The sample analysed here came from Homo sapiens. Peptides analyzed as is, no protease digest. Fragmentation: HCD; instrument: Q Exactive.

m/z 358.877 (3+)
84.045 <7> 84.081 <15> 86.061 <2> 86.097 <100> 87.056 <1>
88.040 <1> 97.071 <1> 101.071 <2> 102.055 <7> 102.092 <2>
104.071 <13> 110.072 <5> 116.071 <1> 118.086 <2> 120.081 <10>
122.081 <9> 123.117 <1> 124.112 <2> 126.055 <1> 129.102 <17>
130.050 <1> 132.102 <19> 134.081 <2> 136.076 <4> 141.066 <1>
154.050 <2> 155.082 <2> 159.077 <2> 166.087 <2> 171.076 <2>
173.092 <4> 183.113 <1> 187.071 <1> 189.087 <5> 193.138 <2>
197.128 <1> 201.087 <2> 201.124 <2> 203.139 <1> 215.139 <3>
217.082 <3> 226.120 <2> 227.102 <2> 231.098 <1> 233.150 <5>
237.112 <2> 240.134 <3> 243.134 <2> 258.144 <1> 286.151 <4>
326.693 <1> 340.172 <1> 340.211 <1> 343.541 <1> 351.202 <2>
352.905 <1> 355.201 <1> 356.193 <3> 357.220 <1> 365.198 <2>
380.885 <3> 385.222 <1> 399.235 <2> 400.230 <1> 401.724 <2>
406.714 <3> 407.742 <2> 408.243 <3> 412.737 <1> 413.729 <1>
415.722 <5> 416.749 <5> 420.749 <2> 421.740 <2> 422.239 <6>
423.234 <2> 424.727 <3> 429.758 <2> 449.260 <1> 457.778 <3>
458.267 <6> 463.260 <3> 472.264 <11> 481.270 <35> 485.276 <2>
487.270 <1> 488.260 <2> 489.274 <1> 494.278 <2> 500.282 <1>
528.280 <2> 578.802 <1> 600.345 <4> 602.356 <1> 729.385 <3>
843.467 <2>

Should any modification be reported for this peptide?
None.

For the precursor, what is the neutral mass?
(m/z − 1.00728) × 3 = 1073.609 Da.

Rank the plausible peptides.
IERVSKETL
Probability correct: 0.99

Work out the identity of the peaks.
y1: 132.102
y2: 233.150
y7²⁺: 416.749
y8²⁺: 481.270
b2: 243.134
b3: 399.235
b6²⁺: 357.220
b7²⁺: 421.740
b8²⁺: 472.264
y7-H2O²⁺: 407.742
b7-H2O²⁺: 412.737
b8-H2O²⁺: 463.260
a2: 215.139
int. ET: 231.098
int. KE-H2O: 240.134
int. KE: 258.144
int. ER: 286.151
int. ERV: 385.222
Imm-E-H2O: 84.045
Imm-K-NH3: 84.081
Imm-L/I: 86.097
Imm-E: 102.055

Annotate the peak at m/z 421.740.
m/z 421.740 = b7²⁺; the first 7 residues (IERVSKE), charge 2+.

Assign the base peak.
Assignment for m/z 86.097: Imm-L/I, i.e. the immonium ion of leucine or isoleucine.

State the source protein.
CLIP-associating protein 2 (CLASP2, O75122), residues 1206 to 1214.